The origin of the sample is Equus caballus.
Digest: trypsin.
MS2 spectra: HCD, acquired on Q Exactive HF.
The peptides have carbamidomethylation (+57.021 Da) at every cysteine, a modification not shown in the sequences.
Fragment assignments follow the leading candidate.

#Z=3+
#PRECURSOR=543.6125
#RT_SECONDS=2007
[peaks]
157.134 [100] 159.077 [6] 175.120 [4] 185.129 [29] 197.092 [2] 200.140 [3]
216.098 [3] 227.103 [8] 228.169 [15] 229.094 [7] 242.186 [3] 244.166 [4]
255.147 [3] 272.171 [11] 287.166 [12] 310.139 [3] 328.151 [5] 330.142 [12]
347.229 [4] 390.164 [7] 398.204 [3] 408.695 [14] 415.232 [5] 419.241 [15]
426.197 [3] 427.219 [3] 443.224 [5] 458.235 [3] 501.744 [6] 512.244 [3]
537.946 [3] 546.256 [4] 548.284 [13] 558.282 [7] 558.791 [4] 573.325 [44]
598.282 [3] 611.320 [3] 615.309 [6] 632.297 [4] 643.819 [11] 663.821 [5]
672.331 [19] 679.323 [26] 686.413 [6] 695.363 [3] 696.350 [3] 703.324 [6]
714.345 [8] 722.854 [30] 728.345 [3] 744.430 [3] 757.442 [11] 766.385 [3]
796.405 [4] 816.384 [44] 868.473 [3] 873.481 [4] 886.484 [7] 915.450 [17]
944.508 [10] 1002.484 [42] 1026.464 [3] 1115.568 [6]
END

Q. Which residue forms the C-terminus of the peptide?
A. The residue is arginine (R).

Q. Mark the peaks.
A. 175.120 y1 +R | 272.171 y2 +P | 419.241 y3 +F | 548.284 y4 +E | 679.323 y5 +M | 816.384 y6 +H | 408.695 y6^2+ | 915.450 y7 +V | 1002.484 y8 +S | 501.744 y8^2+ | 1115.568 y9 +L | 558.282 y9^2+ | 615.309 y10^2+ +N | 643.819 y11^2+ +G | 672.331 y12^2+ +G | 722.854 y13^2+ +T | 185.129 b2 +AI | 255.147 y2-NH3 | 663.821 y12-NH3^2+ | 714.345 y13-NH3^2+ | 157.134 a2 | 159.077 int TG | 216.098 int TGG | 229.094 int GGN | 330.142 int TGGN

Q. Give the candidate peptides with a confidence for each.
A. AITGGNLSVHMEFPR
Reliability: 0.99
Likely interfering peptide: LKPEYLEALPETVK, charge 3, m/z 543.98; its peaks: 242.186 b2 | 347.229 y3 | 573.325 y5 | 686.413 y6 | 744.430 b6 | 757.442 y7 | 886.484 y8 | 944.508 b8